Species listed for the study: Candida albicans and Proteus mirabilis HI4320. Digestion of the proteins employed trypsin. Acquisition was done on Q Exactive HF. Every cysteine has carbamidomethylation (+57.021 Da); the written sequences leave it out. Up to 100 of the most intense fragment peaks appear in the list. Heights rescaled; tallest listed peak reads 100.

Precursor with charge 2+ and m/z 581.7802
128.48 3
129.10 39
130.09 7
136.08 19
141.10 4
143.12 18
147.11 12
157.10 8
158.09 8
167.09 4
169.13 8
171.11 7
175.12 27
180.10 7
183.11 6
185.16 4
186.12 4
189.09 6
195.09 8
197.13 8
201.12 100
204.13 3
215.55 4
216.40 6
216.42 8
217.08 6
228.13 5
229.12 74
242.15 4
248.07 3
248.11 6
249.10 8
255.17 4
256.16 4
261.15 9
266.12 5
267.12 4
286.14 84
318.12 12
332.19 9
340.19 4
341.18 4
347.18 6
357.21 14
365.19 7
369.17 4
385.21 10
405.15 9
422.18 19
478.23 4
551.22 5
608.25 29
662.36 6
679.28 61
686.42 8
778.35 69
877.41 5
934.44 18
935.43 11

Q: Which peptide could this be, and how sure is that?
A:
  DLGVVAGESCR | very strong

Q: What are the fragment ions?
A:
| m/z | ion |
|---|---|
| 175.12 | y1 |
| 422.18 | y3 |
| 551.22 | y4 |
| 608.25 | y5 |
| 679.28 | y6 |
| 778.35 | y7 |
| 877.41 | y8 |
| 934.44 | y9 |
| 229.12 | b2 |
| 286.14 | b3 |
| 385.21 | b4 |
| 158.09 | y1-NH3 |
| 318.12 | y2-NH3 |
| 405.15 | y3-NH3 |
| 201.12 | a2 |
| 357.21 | a4 |
| 129.10 | int. GV-CO |
| 143.12 | int. LG-CO |
| 157.10 | int. GV |
| 171.11 | int. LG |
| 189.09 | int. ES-CO |
| 217.08 | int. ES |
| 228.13 | int. VAG |
| 248.07 | int. SC |
| 256.16 | int. GVV |

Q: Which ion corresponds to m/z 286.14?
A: That's b3 at m/z 286.14, in other words the first 3 residues (DLG), charge 1+.